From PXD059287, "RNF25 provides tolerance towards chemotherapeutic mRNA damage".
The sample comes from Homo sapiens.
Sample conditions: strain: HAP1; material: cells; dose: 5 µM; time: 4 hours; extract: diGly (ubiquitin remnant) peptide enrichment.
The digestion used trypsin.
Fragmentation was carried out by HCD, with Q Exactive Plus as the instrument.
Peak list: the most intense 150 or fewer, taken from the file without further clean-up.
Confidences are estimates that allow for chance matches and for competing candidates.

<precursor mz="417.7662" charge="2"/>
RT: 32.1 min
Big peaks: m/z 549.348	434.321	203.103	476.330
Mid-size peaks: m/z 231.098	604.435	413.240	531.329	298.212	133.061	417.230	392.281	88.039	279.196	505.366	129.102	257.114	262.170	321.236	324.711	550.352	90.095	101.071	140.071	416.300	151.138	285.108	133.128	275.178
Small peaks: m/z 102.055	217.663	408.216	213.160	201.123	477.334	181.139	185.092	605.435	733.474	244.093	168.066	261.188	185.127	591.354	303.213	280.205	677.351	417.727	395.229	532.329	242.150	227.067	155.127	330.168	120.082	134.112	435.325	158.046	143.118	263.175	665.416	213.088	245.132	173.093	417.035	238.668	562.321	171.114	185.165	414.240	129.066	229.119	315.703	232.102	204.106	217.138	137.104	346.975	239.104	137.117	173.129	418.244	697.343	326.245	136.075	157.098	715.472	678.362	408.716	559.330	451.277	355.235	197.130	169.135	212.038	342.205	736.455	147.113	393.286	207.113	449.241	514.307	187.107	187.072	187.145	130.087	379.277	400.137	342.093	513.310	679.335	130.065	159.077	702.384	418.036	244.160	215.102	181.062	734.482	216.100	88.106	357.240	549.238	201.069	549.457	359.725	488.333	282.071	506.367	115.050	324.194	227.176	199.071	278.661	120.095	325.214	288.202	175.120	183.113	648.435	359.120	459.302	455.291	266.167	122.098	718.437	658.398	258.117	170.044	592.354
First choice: TEVLLQK[Label:2H(4)] [99%]
Monoisotopic mass: 833.5160 Da; Intensity explained: 27%; Protein: Golgin subfamily A member 1 (GOLGA1, Q92805); Organism: Homo sapiens; Precursor neutral mass: 833.518 Da; Order taken from the database: none
Peaks accounted for: 203.103 a2, 231.098 b2, 604.435 y5, 392.281 y3, 279.196 y2, 505.366 y4, 262.170 y2-NH3, 101.071 Imm-Q, 151.138 y1, 133.128 y1-H2O, 102.055 Imm-E, 605.435 y5 isotope, 733.474 y6, 261.188 y2-H2O, 330.168 b3, 134.112 y1-NH3, 263.175 y2-NH3 isotope, 213.088 b2-H2O, 232.102 b2 isotope, 204.106 a2 isotope, 326.245 int VLL, 715.472 y6-H2O, 355.235 int LLQ, 342.205 int EVL, 393.286 y3 isotope, 734.482 y6 isotope, 506.367 y4 isotope, 324.194 int EVL-H2O, 455.291 int EVLL